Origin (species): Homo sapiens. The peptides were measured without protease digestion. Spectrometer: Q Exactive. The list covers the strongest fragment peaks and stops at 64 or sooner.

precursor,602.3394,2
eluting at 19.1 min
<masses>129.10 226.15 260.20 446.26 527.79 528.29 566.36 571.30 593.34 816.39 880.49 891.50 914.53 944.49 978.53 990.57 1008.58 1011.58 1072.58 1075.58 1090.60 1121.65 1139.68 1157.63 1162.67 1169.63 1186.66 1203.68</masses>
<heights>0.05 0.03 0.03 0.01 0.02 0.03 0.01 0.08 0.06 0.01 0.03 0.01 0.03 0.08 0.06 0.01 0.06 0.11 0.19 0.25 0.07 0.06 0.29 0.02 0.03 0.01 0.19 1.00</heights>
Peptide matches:
1. KPSAM[Oxidation]KVGEKL (confidence 0.99)
Calculated mass: 1202.6693 Da
Intensity explained: 69%
Bonds covered: 6 of 10
Protein match: DNA ligase 3 (LIG3, P49916)
Position in protein: 898-908
Species: Homo sapiens
Residues whose order the peaks leave open: A4-V7, G8-E9
Marked peaks:
226.15	b2
260.20	y2
446.26	y4
527.79	b10-H2O 2+
528.29	b10-NH3 2+
593.34	p-H2O 2+
891.50	y8
914.53	y9-CH4SO
944.49	b9
978.53	y9
1008.58	b10-CH4SO
1011.58	y10-CH4SO
1072.58	b10
1075.58	y10
1203.68	p